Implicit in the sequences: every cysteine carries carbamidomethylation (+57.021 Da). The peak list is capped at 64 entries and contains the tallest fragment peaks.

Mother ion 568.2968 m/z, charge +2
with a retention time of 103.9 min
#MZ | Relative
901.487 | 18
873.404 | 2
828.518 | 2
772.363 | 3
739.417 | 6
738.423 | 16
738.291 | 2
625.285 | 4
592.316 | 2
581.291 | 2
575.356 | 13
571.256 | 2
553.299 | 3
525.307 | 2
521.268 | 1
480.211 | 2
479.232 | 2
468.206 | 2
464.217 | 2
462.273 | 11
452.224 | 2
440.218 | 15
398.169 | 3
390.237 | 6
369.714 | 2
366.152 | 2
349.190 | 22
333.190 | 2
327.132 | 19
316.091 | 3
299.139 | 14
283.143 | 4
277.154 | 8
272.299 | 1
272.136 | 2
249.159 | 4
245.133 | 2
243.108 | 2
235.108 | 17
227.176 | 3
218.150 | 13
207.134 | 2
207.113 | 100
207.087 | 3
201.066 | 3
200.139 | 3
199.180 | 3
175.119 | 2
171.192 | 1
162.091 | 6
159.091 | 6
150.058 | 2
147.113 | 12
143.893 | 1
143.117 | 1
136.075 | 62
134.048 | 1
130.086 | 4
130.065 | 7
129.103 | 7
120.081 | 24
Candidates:
1. SFYYLIMAK, probability 99%
PTMs: none
Chemical formula: C56H82N10O13S
Monoisotopic mass: 1134.5784 Da
Mass error: +0.6 ppm
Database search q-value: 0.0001
Protein match: Alpha-2-macroglobulin (A2M, P01023)
Position in protein: 494-502
Protein's organism: Homo sapiens
Measured neutral mass: 1134.579 Da
Order not fixed by the main ion series: S1-F2
Assignments: 120.081 [Imm-F]; 129.103 [y1-H2O]; 130.086 [y1-NH3]; 136.075 [Imm-Y]; 147.113 [y1]; 199.180 [internal LI-CO]; 200.139 [y2-H2O]; 207.113 [a2]; 218.150 [y2]; 227.176 [internal LI]; 235.108 [b2]; 245.133 [internal IM]; 249.159 [internal YL-CO]; 277.154 [internal YL]; 299.139 [internal YY-CO]; 327.132 [internal YY]; 349.190 [y3]; 369.714 [y6++]; 390.237 [internal YLI]; 398.169 [b3]; 440.218 [internal YYL]; 462.273 [y4]; 553.299 [internal YYLI]; 575.356 [y5]; 738.423 [y6]; 901.487 [y7]

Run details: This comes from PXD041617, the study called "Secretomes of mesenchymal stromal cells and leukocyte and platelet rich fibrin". The biological material was derived from Homo sapiens. Experimental condition: material: L-PRF conditioned medium; extract: conditioned medium, 3 kDa ultrafiltration. Proteolytic enzyme: trypsin. Acquired on LTQ Orbitrap Elite with HCD.